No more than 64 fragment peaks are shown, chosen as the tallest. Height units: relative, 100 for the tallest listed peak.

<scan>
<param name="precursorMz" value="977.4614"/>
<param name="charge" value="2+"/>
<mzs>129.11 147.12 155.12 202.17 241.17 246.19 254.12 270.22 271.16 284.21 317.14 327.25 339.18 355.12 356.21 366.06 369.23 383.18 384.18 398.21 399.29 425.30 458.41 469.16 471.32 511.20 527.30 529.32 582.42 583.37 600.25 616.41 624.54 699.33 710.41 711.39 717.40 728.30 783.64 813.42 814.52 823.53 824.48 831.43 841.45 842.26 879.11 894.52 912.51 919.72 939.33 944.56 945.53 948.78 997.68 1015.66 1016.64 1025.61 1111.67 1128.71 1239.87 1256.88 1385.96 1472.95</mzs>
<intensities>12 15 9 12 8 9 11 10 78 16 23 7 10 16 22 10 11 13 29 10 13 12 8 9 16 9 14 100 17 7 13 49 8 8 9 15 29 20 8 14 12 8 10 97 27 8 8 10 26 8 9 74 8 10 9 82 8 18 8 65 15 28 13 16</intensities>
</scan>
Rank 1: SNS[+79.9663]LSEQLAINTSPDAVK
Conf.: 0.90
Other candidates: S[+79.9663]NSLSEQLAINTSPDAVK (0.10)
Positional isomers that this scan does not fully resolve.
Calculated monoisotopic mass: 1952.9092 Da
Precursor mass error: -0.5 ppm
Share of listed intensity explained: 71%
Protein: FK506-binding protein 15 (FKBP15, Q5T1M5)
Residues: 344-361
Species: Homo sapiens
Residues the ladder does not order: S1-N2, S5-E6, P14-D15
Peaks accounted for (top candidate):
  129.11 y1-H2O
  147.12 y1
  202.17 b2
  246.19 y2
  271.16 b3-H3PO4
  317.14 y3
  369.23 b3
  384.18 b4-H3PO4
  471.32 b5-H3PO4
  529.32 y5
  600.25 b6-H3PO4
  616.41 y6
  699.33 y7-H2O
  717.40 y7
  728.30 b7-H3PO4
  813.42 y8-H2O
  831.43 y8
  841.45 b8-H3PO4
  842.26 b8-H3PO4 iso1
  912.51 b9-H3PO4
  939.33 b8
  944.56 y9
  945.53 y9 iso1
  1015.66 y10
  1016.64 y10 iso1
  1025.61 b10-H3PO4
  1111.67 y11-NH3
  1128.71 y11
  1256.88 y12
  1472.95 y14

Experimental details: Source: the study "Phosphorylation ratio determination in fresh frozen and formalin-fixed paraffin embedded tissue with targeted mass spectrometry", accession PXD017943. The sample was prepared from Homo sapiens. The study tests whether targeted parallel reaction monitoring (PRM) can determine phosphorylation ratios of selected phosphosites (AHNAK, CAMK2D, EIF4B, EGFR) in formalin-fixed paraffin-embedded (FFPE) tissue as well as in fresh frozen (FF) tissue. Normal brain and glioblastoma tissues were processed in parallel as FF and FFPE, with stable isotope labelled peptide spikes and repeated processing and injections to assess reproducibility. Recorded for this sample: material: fresh frozen brain tissue; clinical group: glioblastoma multiforme. Spectra were acquired on Orbitrap Fusion Lumos. Fragment m/z values are accurate only to about 0.5.